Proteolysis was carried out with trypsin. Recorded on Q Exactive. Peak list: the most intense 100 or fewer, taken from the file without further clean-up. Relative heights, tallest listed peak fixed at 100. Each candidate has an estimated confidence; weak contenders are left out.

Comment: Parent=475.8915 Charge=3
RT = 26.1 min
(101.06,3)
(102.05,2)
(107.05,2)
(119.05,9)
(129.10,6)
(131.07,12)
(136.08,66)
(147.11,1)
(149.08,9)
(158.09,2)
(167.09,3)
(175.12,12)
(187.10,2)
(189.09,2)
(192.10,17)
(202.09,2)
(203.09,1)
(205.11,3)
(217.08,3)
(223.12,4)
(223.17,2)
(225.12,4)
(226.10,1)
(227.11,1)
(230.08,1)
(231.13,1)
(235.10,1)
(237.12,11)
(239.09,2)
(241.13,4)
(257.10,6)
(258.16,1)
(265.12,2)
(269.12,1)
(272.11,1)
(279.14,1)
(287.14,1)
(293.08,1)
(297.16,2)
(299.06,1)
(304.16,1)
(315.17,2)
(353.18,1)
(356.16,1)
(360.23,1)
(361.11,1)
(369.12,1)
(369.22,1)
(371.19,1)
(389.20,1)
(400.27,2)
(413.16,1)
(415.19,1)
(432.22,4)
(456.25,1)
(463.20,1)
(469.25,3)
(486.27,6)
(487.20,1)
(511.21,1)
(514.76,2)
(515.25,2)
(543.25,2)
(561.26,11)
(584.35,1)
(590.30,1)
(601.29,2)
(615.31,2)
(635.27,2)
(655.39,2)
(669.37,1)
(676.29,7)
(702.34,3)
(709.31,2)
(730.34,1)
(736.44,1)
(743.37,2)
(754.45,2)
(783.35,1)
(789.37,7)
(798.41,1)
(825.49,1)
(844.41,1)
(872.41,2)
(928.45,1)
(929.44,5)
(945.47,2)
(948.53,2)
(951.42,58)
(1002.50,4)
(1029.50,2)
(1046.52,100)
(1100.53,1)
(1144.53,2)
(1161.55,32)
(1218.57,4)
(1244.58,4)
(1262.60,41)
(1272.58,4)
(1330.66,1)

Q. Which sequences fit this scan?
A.
1. YTDTRIDEQER [0.99]

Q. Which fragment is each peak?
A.
102.05,imm(E)
136.08,imm(Y)
158.09,y1-NH3
175.12,y1
189.09,int TD-CO
217.08,int TD
237.12,a2
258.16,int TR
265.12,b2
287.14,y2-NH3
304.16,y2
415.19,y3-NH3
432.22,y3
486.27,int DTRI
514.76,y8-H2O 2+
515.25,y8-NH3 2+
543.25,y4-H2O
561.26,y4
676.29,y5
789.37,y6
928.45,y7-NH3
945.47,y7
1029.50,y8-NH3
1046.52,y8
1144.53,y9-NH3
1161.55,y9
1244.58,y10-H2O
1262.60,y10

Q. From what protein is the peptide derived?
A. SNU114 homolog (LOC112283928, A9STM2, Physcomitrium patens), residues 174 to 184 (not unique: other genes encoding it, 1).

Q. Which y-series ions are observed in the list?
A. y1, y2, y3, y4, y5, y6, y7, y8, y9 and y10.

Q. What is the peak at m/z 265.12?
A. m/z 265.12 is labelled b2, which refers to the first 2 residues (YT), charge 1+.